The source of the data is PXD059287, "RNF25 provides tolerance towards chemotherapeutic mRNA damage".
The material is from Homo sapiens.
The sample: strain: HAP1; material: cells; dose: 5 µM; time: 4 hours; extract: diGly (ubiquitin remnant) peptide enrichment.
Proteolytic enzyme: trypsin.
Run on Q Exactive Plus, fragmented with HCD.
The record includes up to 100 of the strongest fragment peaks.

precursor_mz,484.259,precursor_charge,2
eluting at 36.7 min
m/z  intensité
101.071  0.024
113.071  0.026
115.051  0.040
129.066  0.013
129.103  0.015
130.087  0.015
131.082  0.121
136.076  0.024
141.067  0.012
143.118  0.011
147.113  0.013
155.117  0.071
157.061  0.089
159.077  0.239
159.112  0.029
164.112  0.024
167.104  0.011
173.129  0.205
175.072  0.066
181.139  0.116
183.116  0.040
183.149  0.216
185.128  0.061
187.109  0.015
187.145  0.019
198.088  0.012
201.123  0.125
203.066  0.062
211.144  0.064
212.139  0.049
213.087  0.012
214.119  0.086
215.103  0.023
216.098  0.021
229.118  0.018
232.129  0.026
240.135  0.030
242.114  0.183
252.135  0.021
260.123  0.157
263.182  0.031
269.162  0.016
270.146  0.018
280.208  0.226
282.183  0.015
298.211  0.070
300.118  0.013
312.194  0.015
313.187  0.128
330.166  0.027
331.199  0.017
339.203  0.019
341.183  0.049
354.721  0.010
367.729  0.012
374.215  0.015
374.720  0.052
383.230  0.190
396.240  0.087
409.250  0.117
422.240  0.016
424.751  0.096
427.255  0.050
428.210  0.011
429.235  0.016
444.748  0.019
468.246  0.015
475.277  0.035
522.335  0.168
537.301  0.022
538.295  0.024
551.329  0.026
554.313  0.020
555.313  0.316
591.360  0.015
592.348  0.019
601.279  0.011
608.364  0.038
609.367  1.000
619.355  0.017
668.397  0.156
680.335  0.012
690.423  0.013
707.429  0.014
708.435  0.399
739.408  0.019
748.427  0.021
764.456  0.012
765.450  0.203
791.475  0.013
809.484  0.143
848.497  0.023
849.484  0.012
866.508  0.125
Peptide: SDPIQEIR(+10) - 0.99
Modifications: a heavy SILAC label on R8
Organism: Homo sapiens
Measured neutral mass: 966.503 Da
Order not shown by the fragments: S1-D2
Peaks accounted for:
m/z 555.313: y4
m/z 765.450: y6
m/z 383.230: y6^2
m/z 668.397: y5
m/z 298.211: y2
m/z 175.072: a2
m/z 203.066: b2
m/z 185.128: y1
m/z 374.720: y6-NH3^2
m/z 427.255: y3
m/z 101.071: immonium Q
m/z 537.301: y4-H2O
m/z 748.427: y6-NH3
m/z 339.203: int PIQ
m/z 468.246: int PIQE
m/z 300.118: b3